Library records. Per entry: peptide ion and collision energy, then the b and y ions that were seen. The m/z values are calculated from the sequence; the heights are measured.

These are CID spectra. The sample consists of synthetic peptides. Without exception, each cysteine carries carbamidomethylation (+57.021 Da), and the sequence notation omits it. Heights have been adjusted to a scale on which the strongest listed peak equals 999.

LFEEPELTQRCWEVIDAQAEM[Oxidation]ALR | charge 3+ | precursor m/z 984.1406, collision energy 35
288.203 (40) y2+
359.240 (30) y3+
390.202 (40) b3+
417.711 (20) y7++
506.276 (100) y4+
510.743 (20) y9++
519.245 (100) b4+
567.285 (50) y10++
616.819 (60) y11++
635.318 (250) y5+
681.340 (10) y12++
702.335 (30) b11++
706.355 (470) y6+
745.340 (30) b6+
774.380 (40) y13++
795.375 (120) b12++
834.414 (440) y7+
854.395 (40) y14++
858.424 (70) b7+
859.896 (500) b13++
905.451 (480) y8+
909.430 (999) b14++
932.446 (140) y15++
959.472 (80) b8+
965.972 (739) b15++
996.475 (30) y16++
1020.478 (799) y9+
1023.485 (310) b16++
1046.999 (140) y17++
1059.004 (300) b17++
1087.531 (60) b9+
1103.541 (90) y18++
1123.033 (330) b18++
1133.562 (509) y10+
1158.552 (380) b19++
1168.062 (60) y19++
1216.589 (939) y20++
1223.073 (80) b20++
1232.630 (220) y11+
1243.632 (80) b10+
1281.110 (70) y21++
1296.591 (180) b21++
1332.109 (320) b22++
1345.631 (260) y22++
1361.673 (100) y12+
1388.651 (659) b23++
1403.662 (40) b11+
1419.165 (30) y23++
1547.752 (10) y13+
1589.742 (20) b12+
1718.784 (30) b13+
1817.853 (20) b14+

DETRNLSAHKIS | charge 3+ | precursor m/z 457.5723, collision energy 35
219.134 (53) y2+
242.648 (237) y4++
245.077 (289) b2+
251.616 (26) b4++
278.166 (237) y5++
308.638 (105) b5++
321.682 (237) y6++
346.124 (26) b3+
347.229 (250) y3+
365.180 (368) b6++
378.224 (223) y7++
408.696 (329) b7++
435.246 (289) y8++
444.215 (184) b8++
484.288 (512) y4+
502.226 (184) b4+
512.744 (184) b9++
513.296 (223) y9++
555.325 (999) y5+
563.820 (920) y10++
576.791 (985) b10++
616.269 (512) b5+
628.341 (223) y11++
633.333 (696) b11++
642.357 (736) y6+
729.353 (289) b6+
755.441 (26) y7+
816.385 (105) b7+
869.484 (13) y8+
887.422 (79) b8+
1025.585 (13) y9+

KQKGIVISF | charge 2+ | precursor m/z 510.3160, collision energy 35
166.086 (120) y1+
221.642 (20) b4++
253.118 (639) y2+
257.161 (40) b2+
327.719 (30) b6++
366.202 (140) y3+
382.239 (10) y7++
384.261 (280) b7++
385.256 (70) b3+
427.777 (290) b8++
442.277 (30) b4+
446.269 (10) y8++
465.271 (80) y4+
555.361 (240) b5+
654.430 (450) b6+
763.471 (100) y7+
767.514 (999) b7+
854.546 (90) b8+
891.530 (200) y8+

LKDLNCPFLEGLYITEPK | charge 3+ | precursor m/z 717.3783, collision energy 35
242.186 (40) b2+
244.166 (140) y2+
357.213 (30) b3+
373.208 (270) y3+
375.705 (60) y6++
421.215 (10) b7++
432.247 (20) y7++
460.758 (30) y8++
470.297 (40) b4+
474.256 (290) y4+
494.750 (50) b8++
525.279 (70) y9++
551.292 (100) b9++
581.821 (70) y10++
584.340 (60) b5+
587.340 (470) y5+
615.813 (150) b10++
644.324 (160) b11++
655.356 (50) y11++
700.866 (599) b12++
703.882 (260) y12++
744.371 (160) b6+
750.403 (889) y6+
782.397 (270) b13++
783.897 (150) y13++
838.939 (250) b14++
841.424 (60) b7+
863.487 (140) y7+
889.463 (999) b15++
897.461 (30) y15++
920.509 (539) y8+
953.985 (470) b16++
954.974 (330) y16++
988.492 (130) b8+
1002.511 (30) b17++
1019.022 (30) y17++
1049.551 (290) y9+
1101.576 (100) b9+
1162.635 (60) y10+
1230.619 (40) b10+
1287.640 (50) b11+
1400.724 (10) b12+
1406.757 (10) y12+

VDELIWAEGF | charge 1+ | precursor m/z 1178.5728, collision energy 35
423.187 (10) y4+
457.229 (30) b4+
570.313 (70) b5+
609.267 (310) y5+
722.351 (60) y6+
756.393 (310) b6+
827.430 (470) b7+
835.435 (30) y7+
956.472 (999) b8+
964.477 (20) y8+
1013.494 (529) b9+

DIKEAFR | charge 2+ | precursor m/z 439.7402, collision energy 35
175.119 (20) y1+
229.118 (20) b2+
322.187 (20) y2+
325.685 (519) y5++
382.227 (999) y6++
393.224 (110) y3+
486.256 (30) b4+
522.267 (360) y4+
650.362 (230) y5+
704.361 (10) b6+

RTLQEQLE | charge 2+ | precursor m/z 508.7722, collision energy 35
148.060 (90) y1+
258.156 (30) b2+
261.145 (300) y2+
314.674 (20) b5++
371.240 (80) b3+
378.704 (180) b6++
389.203 (80) y3+
435.246 (999) b7++
499.299 (589) b4+
518.246 (50) y4+
628.341 (130) b5+
646.304 (40) y5+
756.400 (609) b6+
759.388 (30) y6+
869.484 (689) b7+

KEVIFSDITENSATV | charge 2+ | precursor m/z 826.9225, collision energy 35
258.145 (10) b2+
357.213 (40) b3+
410.216 (30) b7++
466.758 (30) b8++
470.297 (160) b4+
491.246 (30) y5+
581.803 (30) b10++
617.366 (140) b5+
620.289 (100) y6+
638.825 (410) b11++
682.341 (110) b12++
704.398 (130) b6+
717.859 (140) b13++
721.336 (999) y7+
768.383 (709) b14++
819.425 (30) b7+
932.509 (310) b8+
949.447 (40) y9+
1033.556 (90) b9+
1036.479 (100) y10+
1162.599 (150) b10+
1183.548 (150) y11+
1276.642 (60) b11+
1296.632 (60) y12+
1363.674 (40) b12+
1434.711 (170) b13+

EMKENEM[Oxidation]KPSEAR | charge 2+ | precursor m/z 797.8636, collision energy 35
246.156 (333) y2+
389.185 (222) b3+
454.678 (111) b7++
482.232 (222) y8++
518.228 (333) b4+
559.283 (943) y5+
610.768 (111) b10++
667.822 (500) y11++
687.378 (721) y6+
733.342 (444) y12++
761.313 (333) b6+
834.414 (721) y7+
963.456 (389) y8+
1036.444 (999) b8+
1077.499 (333) y9+
1206.542 (333) y10+
1334.637 (111) y11+
1349.571 (389) b11+
1465.677 (222) y12+

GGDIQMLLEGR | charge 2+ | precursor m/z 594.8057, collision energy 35
175.119 (20) y1+
230.077 (130) b3+
232.140 (390) y2+
343.161 (280) b4+
361.183 (839) y3+
423.729 (30) y7++
471.220 (340) b5+
474.267 (999) y4+
480.271 (110) y8++
537.784 (40) y9++
566.295 (140) y10++
587.351 (609) y5+
602.260 (120) b6+
715.344 (619) b7+
718.392 (839) y6+
828.428 (629) b8+
846.450 (899) y7+
957.471 (410) b9+
959.534 (40) y8+
1014.492 (50) b10+

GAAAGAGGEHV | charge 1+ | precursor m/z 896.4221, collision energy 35
255.145 (10) y2+
384.188 (20) y3+
399.199 (30) b6+
441.209 (60) y4+
498.231 (170) y5+
513.242 (30) b8+
569.268 (140) y6+
626.289 (370) y7+
642.284 (40) b9+
697.326 (260) y8+
768.363 (270) y9+
779.343 (999) b10+
839.401 (20) y10+

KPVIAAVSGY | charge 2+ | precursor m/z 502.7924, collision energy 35
182.081 (330) y1+
226.155 (20) b2+
239.103 (270) y2+
325.223 (60) b3+
326.135 (450) y3+
383.745 (20) b8++
412.255 (30) b9++
425.203 (120) y4+
438.307 (200) b4+
509.345 (90) b5+
567.277 (140) y6+
580.382 (180) b6+
679.450 (999) b7+
680.361 (400) y7+
766.482 (460) b8+
779.430 (20) y8+
823.504 (480) b9+

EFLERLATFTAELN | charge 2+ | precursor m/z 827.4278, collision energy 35
246.145 (50) y2+
375.187 (50) y3+
446.225 (80) y4+
547.272 (390) y5+
604.819 (60) b10++
632.830 (20) y11++
640.338 (90) b11++
675.346 (70) b5+
689.372 (50) y12++
694.341 (260) y6+
704.859 (999) b12++
761.401 (829) b13++
762.906 (80) y13++
788.430 (120) b6+
795.388 (370) y7+
859.467 (579) b7+
866.425 (70) y8+
960.515 (390) b8+
979.509 (40) y9+
1107.583 (889) b9+
1135.611 (20) y10+
1208.631 (310) b10+
1264.653 (40) y11+
1279.668 (270) b11+
1408.711 (290) b12+
1521.795 (30) b13+